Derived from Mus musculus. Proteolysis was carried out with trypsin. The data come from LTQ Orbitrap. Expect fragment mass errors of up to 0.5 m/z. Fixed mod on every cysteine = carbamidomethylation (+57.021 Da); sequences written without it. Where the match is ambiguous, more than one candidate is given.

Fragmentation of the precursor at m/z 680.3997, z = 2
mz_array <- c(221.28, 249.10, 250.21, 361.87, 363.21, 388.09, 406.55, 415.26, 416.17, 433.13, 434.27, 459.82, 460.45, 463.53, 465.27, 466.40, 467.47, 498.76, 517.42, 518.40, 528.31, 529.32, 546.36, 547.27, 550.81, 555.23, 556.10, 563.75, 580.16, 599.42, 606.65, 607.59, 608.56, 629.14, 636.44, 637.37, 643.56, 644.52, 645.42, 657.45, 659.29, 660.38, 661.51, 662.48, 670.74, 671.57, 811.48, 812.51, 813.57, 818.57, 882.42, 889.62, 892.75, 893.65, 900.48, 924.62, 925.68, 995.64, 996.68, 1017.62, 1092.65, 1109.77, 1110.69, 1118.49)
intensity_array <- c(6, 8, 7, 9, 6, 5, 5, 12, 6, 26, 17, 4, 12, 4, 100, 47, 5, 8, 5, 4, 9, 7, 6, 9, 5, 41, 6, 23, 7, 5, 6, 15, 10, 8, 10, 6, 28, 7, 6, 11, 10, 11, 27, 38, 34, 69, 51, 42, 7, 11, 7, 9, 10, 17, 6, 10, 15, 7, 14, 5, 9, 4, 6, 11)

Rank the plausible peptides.
LQTQASATVPIPK[Label:13C(6)] (99%)

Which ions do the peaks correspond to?
y3 363.21
y4 460.45
b6 629.14
y6 660.38
prec-18(2+) 671.57
y8 818.57
b9-18 882.42
y9 889.62
b9 900.48
y10 1017.62
b11-18 1092.65
b11 1110.69
y11 1118.49

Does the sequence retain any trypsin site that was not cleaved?
No missed sites.

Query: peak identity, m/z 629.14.
The peak at m/z 629.14 is the ion b6, which here means the first 6 residues (LQTQAS), charge 1+.

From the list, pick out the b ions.
b6, b9 and b11.

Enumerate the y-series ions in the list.
y3, y4, y6, y8, y9, y10 and y11.